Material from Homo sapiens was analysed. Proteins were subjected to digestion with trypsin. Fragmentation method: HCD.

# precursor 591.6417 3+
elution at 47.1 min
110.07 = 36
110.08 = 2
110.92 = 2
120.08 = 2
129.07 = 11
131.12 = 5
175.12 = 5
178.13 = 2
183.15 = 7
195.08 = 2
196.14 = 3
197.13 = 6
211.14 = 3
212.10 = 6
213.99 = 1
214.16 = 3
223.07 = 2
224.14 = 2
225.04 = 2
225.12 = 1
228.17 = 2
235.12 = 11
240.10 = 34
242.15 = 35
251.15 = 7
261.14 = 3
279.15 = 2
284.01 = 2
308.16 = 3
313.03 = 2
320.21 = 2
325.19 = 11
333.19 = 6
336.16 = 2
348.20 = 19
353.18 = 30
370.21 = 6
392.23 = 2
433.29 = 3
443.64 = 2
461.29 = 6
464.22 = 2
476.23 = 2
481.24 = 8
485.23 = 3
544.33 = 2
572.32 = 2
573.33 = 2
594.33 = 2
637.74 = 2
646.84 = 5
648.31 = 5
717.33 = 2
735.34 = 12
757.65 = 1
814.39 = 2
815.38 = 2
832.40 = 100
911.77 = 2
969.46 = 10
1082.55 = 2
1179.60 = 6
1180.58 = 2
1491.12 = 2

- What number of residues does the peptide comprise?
  Residue count: 15.

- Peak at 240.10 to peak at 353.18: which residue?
  The residue matching the gap of 113.08 is leucine or isoleucine (L/I), residue mass 113.08.

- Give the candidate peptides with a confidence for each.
  [Gln->pyro-Glu]-QQLQLPLHPSWEASR
Reliability: secure, 99%
Close rivals: none

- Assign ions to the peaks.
  * 175.12 = y1 +R
* 333.19 = y3 +AS
* 648.31 = y5 +WE
* 735.34 = y6 +S
* 832.40 = y7 +P
* 969.46 = y8 +H
* 485.23 = y8++
* 1082.55 = y9 +L
* 1179.60 = y10 +P
* 646.84 = y11++ +L
* 240.10 = b2 +[Gln->pyro-Glu]-QQ
* 353.18 = b3 +L
* 481.24 = b4 +Q
* 594.33 = b5 +L
* 717.33 = y6-H2O
* 814.39 = y7-H2O
* 815.38 = y7-NH3
* 476.23 = y8-H2O++
* 223.07 = b2-NH3
* 336.16 = b3-NH3
* 464.22 = b4-NH3
* 212.10 = a2
* 325.19 = a3
* 183.15 = int(LP-CO)
* 211.14 = int(LP)
* 214.16 = int(QL-CO)
* 235.12 = int(HP)
* 242.15 = int(QL)
* 251.15 = int(LH)
* 348.20 = int(PLH)
* 370.21 = int(QLQ)
* 461.29 = int(LPLH)
* 110.07 = imm H

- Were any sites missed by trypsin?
  Count: 0.

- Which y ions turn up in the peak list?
  y1, y3, y5, y6, y7, y8, y9, y10 and y11.

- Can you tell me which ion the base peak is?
  The ion y7 gives the peak at m/z 832.40; it corresponds to the last 7 residues (PSWEASR), charge 1+.

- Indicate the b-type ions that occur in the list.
  b2, b3, b4 and b5.